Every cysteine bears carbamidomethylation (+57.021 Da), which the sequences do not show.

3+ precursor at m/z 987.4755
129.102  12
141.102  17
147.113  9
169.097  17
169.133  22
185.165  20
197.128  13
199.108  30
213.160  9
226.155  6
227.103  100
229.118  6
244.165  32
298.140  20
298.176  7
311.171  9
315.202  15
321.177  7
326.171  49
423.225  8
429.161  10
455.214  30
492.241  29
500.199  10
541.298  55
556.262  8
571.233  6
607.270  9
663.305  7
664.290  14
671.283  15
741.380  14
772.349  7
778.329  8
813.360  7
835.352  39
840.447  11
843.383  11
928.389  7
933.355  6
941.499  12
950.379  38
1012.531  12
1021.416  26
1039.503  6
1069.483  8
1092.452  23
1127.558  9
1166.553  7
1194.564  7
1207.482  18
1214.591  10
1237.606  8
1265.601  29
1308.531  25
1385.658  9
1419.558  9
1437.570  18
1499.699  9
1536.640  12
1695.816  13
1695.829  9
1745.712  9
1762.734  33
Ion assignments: 147.113 -> y1; 244.165 -> y2; 315.202 -> y3; 541.298 -> y5; 741.380 -> y7; 840.447 -> y8; 941.499 -> y9; 1012.531 -> y10; 1127.558 -> y11; 1214.591 -> y12; 1385.658 -> y14; 1499.699 -> y15; 1695.816 -> y17; 169.097 -> b2; 298.140 -> b3; 500.199 -> b5; 571.233 -> b6; 843.383 -> b9; 1069.483 -> b11; 1265.601 -> b13; 129.102 -> y1-H2O; 226.155 -> y2-H2O; 298.176 -> y3-NH3; 141.102 -> a2; 1237.606 -> a13; 311.171 -> internal PVN; 326.171 -> internal EPV; 423.225 -> internal PEPV; 429.161 -> internal PESD
Proposed peptides:
- APESDASGKPEPVPVNGNSDATVAEPEAPK (prob. 99%)
Modifications: none
Theoretical neutral mass: 2959.4047 Da
Explained intensity: 41%
Bond coverage: 19 of 29
Observed mass: 2959.405 Da
Residues whose order the peaks leave open: A1-P2, S4-D5, S7-K9, P10-E11, P12-V13, P14-V15, G17-N18, A24-E25, P26-E27

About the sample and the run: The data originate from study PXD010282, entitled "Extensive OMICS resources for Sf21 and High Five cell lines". The study covers Spodoptera frugiperda and Trichoplusia ni. Recorded for this sample: strain: Sf21; material: cells; extract: tryptic peptides, high pH reversed-phase prefractionated; method: MaxQuant Andromeda peak list, HCD FTMS. Proteins were cut into peptides with trypsin. Charge deconvolution was applied to those fragments whose charge was readable.